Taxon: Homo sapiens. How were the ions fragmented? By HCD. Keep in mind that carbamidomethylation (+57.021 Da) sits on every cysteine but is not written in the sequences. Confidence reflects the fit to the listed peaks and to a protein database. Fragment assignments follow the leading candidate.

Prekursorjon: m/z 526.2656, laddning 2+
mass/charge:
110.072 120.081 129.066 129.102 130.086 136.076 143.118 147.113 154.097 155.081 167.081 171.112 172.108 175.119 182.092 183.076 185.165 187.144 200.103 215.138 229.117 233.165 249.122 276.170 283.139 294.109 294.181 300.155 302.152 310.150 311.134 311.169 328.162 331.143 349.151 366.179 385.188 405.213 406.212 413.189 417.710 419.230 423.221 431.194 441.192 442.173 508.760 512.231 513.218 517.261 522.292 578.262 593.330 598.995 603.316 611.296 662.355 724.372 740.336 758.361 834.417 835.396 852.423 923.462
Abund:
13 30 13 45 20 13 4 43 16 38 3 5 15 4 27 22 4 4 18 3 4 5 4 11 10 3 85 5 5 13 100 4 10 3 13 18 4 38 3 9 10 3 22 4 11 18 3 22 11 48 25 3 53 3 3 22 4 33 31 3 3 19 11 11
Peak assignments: immonium F = 120.081 | y1-H2O = 129.102 | y1-NH3 = 130.086 | int. AV-CO = 143.118 | y1 = 147.113 | int. AV = 171.112 | a2 = 172.108 | b2-H2O = 182.092 | b2-NH3 = 183.076 | b2 = 200.103 | int. VE = 229.117 | y2-H2O = 276.170 | y2 = 294.181 | int. AVE = 300.155 | int. MAV = 302.152 | b3-H2O = 310.150 | b3-NH3 = 311.134 | b3 = 328.162 | int. AQM = 331.143 | y3-H2O = 405.213 | y7-H2O^2 = 417.710 | y3 = 423.221 | int. MAVE = 431.194 | b4-H2O = 441.192 | b4-NH3 = 442.173 | b5-H2O = 512.231 | b5-NH3 = 513.218 | precursor-H2O^2 = 517.261 | y4 = 522.292 | y5 = 593.330 | b6-H2O = 611.296 | y6 = 724.372 | b7-H2O = 740.336 | y7-H2O = 834.417 | y7-NH3 = 835.396 | y7 = 852.423 | y8 = 923.462
Plausible peptides:
1. QAQMAVEFK	high, 99%
Modified residues: none
Theoretical neutral mass: 1050.5168 Da
Precursor mass error: -0.2 ppm
Protein match: Hyaluronidase-1 (HYAL1, Q12794)
Position in protein: 409-417
Species: Homo sapiens
Measured neutral mass: 1050.517 Da
Residues the ladder does not order: none